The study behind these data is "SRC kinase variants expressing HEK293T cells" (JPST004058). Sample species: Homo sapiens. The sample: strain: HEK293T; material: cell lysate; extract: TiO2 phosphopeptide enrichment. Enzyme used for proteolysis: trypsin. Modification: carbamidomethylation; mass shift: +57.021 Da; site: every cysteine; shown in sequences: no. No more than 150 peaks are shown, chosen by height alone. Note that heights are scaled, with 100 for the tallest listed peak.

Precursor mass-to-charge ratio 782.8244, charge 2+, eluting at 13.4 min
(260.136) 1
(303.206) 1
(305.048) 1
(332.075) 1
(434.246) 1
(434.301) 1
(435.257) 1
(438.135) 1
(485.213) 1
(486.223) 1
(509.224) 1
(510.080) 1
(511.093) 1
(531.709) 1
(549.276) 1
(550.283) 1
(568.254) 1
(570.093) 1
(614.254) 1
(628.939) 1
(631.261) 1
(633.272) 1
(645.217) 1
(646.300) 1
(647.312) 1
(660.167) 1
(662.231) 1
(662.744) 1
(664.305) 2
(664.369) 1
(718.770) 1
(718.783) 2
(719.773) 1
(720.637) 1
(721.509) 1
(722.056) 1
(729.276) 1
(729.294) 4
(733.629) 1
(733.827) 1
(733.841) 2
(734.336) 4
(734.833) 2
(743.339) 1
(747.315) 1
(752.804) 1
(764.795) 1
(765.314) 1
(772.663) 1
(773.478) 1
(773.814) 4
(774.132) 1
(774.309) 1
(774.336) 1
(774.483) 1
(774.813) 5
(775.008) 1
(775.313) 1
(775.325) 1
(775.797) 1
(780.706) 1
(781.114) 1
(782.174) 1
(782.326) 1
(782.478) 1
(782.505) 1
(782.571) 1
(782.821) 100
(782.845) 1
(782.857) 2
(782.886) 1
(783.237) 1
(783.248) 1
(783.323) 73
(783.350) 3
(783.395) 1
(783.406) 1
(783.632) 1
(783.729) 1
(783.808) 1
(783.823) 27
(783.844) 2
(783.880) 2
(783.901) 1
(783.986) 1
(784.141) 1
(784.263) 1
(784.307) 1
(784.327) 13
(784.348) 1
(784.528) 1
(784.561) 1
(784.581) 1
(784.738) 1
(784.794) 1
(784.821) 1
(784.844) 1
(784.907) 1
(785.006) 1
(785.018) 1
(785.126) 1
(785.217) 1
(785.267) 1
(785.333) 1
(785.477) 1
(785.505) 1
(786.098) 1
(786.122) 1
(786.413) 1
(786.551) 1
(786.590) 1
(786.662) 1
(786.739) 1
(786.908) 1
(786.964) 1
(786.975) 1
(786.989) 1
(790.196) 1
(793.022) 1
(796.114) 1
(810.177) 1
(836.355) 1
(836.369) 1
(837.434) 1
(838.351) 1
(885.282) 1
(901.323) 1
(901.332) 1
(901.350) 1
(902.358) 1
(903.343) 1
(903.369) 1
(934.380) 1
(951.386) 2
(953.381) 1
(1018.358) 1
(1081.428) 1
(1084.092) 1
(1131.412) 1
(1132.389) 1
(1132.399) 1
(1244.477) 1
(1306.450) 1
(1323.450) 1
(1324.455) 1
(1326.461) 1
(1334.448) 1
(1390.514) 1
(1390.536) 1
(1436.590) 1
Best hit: KIY[Phospho]EDGDDDMKR
Certainty: secure
Mods: phosphorylation on Y3
Elemental formula: C61H98N17O27PS
Share of listed intensity explained: 39%
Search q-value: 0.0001
Taxon: Homo sapiens
Measured neutral mass: 1563.634 Da
Stretches of unproven order: G6-D7, M10-K11
Marked peaks: precursor²⁺ (782.821), precursor-H2O²⁺ (773.814), b5 (729.294), y5 (664.305), y8 (951.386), precursor-H2O²⁺ M+1 (774.309), y7 (836.355), b4 (614.254), y9-H2O²⁺ (531.709), y10²⁺ (662.231), y4 (549.276), y11²⁺ (718.770), y3 (434.246), y10 (1323.450), b7 (901.332), y5-H2O (646.300), y4 M+1 (550.283), b3 (485.213), precursor-H3PO4²⁺ (733.827), y10 M+1 (1324.455), b11 (1390.514)